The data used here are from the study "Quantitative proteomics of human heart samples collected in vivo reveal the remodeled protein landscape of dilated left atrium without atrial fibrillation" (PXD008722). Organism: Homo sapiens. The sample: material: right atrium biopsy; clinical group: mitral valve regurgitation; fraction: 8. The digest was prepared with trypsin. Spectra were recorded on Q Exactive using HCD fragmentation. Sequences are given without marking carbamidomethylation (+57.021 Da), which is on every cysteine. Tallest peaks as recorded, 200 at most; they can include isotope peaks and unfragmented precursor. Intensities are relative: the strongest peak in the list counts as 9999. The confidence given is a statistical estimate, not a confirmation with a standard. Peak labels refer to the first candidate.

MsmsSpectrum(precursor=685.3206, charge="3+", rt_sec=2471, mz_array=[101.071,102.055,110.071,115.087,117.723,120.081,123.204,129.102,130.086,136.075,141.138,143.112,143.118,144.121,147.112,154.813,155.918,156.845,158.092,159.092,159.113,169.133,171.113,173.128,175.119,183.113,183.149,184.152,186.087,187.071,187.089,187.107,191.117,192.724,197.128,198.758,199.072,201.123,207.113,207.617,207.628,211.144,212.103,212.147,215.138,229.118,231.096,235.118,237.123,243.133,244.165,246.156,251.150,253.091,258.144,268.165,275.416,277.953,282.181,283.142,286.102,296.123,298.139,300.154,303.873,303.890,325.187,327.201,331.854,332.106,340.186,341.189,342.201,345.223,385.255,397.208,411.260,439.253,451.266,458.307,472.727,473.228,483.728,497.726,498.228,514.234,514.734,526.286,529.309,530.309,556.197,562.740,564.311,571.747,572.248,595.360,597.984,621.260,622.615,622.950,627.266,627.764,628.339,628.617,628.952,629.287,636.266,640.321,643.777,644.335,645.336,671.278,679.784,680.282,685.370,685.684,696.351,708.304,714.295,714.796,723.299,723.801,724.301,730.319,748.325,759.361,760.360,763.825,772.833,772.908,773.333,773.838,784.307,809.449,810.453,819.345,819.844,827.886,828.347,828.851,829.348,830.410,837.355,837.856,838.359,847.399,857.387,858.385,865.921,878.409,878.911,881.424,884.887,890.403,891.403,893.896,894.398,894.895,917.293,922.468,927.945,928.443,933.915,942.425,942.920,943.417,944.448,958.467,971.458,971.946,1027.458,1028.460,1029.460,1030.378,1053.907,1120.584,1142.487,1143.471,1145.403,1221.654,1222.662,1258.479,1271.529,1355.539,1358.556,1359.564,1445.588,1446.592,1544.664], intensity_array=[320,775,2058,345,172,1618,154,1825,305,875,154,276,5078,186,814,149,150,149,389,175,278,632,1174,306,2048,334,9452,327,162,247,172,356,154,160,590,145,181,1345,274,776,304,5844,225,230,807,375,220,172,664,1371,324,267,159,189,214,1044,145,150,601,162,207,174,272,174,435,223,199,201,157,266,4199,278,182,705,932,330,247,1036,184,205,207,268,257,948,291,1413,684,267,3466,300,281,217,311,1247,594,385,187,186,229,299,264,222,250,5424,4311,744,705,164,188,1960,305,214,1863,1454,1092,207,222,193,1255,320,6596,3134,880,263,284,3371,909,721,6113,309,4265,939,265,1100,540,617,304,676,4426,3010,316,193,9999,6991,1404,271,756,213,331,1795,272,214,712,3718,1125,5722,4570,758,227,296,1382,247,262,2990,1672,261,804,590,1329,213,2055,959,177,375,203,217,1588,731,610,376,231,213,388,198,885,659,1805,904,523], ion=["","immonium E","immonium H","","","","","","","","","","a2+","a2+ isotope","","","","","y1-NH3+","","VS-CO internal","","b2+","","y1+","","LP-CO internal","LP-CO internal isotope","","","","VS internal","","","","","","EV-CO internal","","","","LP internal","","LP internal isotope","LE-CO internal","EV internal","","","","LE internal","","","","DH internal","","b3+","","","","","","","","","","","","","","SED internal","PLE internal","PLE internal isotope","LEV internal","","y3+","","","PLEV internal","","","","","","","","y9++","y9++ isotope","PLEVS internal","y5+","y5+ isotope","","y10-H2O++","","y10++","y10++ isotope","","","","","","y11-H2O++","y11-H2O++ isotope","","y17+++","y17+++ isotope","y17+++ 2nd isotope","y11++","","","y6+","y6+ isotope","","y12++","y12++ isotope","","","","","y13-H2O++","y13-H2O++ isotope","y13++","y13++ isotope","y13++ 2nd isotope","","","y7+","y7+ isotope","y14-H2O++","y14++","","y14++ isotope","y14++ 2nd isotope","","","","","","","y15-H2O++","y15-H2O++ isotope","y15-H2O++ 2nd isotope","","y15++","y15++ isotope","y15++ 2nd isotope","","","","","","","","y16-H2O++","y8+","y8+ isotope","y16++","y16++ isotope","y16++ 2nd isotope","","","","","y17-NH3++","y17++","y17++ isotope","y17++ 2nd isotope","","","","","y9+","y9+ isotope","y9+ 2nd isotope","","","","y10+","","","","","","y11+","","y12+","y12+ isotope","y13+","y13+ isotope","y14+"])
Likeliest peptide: GLPLEVSSEDHMDDGSPIR - confident
Elemental formula: C85H136N24O33S; Monoisotopic mass: 2052.9422 Da; Precursor error: -1.1 ppm; Explained intensity: 78%; Backbone bonds with an ion: 15 of 18; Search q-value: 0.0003; Protein match: 5-oxoprolinase (OPLAH, O14841); Taxon: Homo sapiens; Observed mass: 2052.940 Da